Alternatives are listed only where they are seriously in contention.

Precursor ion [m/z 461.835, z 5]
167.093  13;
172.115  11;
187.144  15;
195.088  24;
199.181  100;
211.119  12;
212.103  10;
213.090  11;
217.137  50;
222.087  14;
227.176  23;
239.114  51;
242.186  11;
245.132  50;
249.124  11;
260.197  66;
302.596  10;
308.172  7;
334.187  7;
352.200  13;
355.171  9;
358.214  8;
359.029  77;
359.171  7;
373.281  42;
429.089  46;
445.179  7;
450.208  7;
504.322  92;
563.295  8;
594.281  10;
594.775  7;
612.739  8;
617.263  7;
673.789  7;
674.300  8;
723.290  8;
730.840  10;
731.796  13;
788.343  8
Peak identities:
  260.197 y2 +IK
  373.281 y3 +L
  187.144 y3(2+)
  504.322 y4 +M
  227.176 b2 +II
  242.186 y2-H2O
  199.181 a2
  334.187 int(ITH-H2O)
  352.200 int(ITH)
  358.214 int(IML)
  359.171 int(PNF)
  450.208 int(THPN)
Best match: IITHPNFNGNTLDNDIMLIK with a sodium ion in place of a proton (+21.982 Da) (unlocalised) (prob. 40%)

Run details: The sample was taken from Plasmodium falciparum 3D7. Digestion was done with trypsin. Instrument used: Q Exactive HF. Fragmentation used: HCD.